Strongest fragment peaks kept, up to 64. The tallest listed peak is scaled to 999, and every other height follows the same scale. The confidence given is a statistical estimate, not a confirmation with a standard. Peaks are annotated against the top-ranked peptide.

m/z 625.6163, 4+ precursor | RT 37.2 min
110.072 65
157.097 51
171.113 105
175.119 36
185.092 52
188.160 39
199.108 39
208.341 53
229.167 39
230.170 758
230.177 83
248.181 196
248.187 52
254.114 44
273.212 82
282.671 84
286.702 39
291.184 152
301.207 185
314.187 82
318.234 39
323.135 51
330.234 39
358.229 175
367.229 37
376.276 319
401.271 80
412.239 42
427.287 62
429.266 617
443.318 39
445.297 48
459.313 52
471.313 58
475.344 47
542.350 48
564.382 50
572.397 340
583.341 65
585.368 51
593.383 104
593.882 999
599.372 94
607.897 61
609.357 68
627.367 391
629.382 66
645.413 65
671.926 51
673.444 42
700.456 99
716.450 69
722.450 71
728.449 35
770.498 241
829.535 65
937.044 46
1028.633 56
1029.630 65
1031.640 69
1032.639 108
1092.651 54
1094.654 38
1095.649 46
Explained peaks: 230.170 is intact tag; 273.212 is a1+; 286.702 is y3++; 301.207 is b1+; 376.276 is y1+; 401.271 is a2+; 412.239 is b2-NH3+; 429.266 is b2+; 475.344 is y2+; 542.350 is SK[+229.1629]P internal; 564.382 is y6++; 572.397 is y3+; 599.372 is a4+; 607.897 is y7++; 609.357 is b4-H2O+; 627.367 is b4+; 671.926 is y8++; 673.444 is y4+; 722.450 is y9++; 770.498 is y5+; 937.044 is y14++
Peptide call: [+229.1629]-AQPTPSSSATQSK[+229.1629]PTPVK[+229.1629] (confident, 99%)
PTMs: a TMT 6/10/11-plex tag on the N-terminus, a TMT 6/10/11-plex tag on K13 and a TMT 6/10/11-plex tag on K18
Chemical formula: C101[13C]12H190N25[15N]3O34
Precursor error: +1.9 ppm
Explained intensity: 49%
Cleavages seen: 12 of 17
Source protein: WD repeat-containing protein 5 (WDR5, P61964)
Species: Homo sapiens

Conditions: Species of origin: Homo sapiens. Proteins were cut into peptides with trypsin. These are HCD spectra acquired on Q Exactive HF.